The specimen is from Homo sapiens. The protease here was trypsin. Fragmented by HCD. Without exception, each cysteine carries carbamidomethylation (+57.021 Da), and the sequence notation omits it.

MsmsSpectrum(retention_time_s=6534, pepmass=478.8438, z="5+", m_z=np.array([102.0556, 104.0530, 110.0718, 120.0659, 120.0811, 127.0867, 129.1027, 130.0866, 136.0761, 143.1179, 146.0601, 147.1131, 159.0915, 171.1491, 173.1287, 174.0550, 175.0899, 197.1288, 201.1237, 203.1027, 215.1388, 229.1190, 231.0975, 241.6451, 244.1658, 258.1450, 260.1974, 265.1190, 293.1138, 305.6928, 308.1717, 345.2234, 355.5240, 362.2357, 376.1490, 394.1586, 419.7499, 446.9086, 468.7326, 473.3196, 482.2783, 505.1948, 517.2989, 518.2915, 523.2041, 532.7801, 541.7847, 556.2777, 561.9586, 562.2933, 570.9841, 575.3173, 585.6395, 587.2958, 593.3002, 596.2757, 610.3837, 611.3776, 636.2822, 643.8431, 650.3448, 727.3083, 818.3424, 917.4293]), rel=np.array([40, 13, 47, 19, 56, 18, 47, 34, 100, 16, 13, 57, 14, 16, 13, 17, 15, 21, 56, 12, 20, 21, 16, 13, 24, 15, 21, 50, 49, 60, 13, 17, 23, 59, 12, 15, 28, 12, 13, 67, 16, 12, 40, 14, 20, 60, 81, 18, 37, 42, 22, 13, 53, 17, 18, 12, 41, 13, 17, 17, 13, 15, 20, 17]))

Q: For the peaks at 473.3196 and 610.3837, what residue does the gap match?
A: They sit 137.0641 apart, and that matches histidine (H) (residue mass 137.0589).

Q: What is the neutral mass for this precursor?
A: The calculation (m/z − 1.00728) × 5 returns 2389.183 Da.

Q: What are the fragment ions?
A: [(102.0556, "imm. E"), (104.0530, "imm. M"), (110.0718, "imm. H"), (129.1027, "y1-H2O"), (130.0866, "y1-NH3"), (136.0761, "imm. Y"), (147.1131, "y1"), (201.1237, "int. VE-CO"), (203.1027, "int. ET-CO"), (229.1190, "int. VE"), (231.0975, "int. ET"), (265.1190, "a2"), (293.1138, "b2"), (305.6928, "y5²⁺"), (308.1717, "int. IHG"), (362.2357, "y6²⁺"), (376.1490, "b3-H2O"), (394.1586, "b3"), (419.7499, "y7²⁺"), (473.3196, "y4"), (505.1948, "b4-H2O"), (523.2041, "b4"), (532.7801, "y9-H2O²⁺"), (541.7847, "y9²⁺"), (561.9586, "y14³⁺"), (562.2933, "y14³⁺+i"), (585.6395, "y15³⁺"), (596.2757, "b10-H2O²⁺"), (610.3837, "y5"), (636.2822, "b5")]

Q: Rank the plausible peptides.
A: YETELAMRQSVEN(+0.98)DIHGLRK 98%